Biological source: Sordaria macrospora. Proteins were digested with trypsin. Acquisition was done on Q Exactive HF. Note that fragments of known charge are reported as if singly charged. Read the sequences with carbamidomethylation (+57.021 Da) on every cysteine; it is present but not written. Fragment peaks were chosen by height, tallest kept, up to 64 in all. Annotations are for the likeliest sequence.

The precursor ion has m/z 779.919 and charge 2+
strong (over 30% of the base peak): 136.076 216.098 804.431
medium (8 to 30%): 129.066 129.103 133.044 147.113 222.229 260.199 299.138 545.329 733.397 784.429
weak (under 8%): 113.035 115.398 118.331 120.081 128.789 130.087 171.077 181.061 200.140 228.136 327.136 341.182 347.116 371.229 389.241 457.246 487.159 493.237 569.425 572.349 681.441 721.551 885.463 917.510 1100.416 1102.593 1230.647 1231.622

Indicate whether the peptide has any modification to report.
Negative.

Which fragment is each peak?
- y1 +K, 147.113
- y2 +L, 260.199
- y3 +E, 389.241
- y5 +GV, 545.329
- y7 +GM, 733.397
- y8 +A, 804.431
- y9 +I, 917.510
- y11 +AN, 1102.593
- y13 +GA, 1230.647
- b2 +TN, 216.098
- b5 +LGA, 457.246
- y1-H2O, 129.103
- y1-NH3, 130.087
- y3-H2O, 371.229
- int GA, 129.066
- int NL-CO, 200.140
- int NL, 228.136

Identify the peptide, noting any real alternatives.
TNLGAANIAGMGVELK - 99%

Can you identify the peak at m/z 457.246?
Ion b5 is the peak at m/z 457.246: the first 5 residues (TNLGA), charge 1+.

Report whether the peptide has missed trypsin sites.
No site was missed.

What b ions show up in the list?
b2 and b5.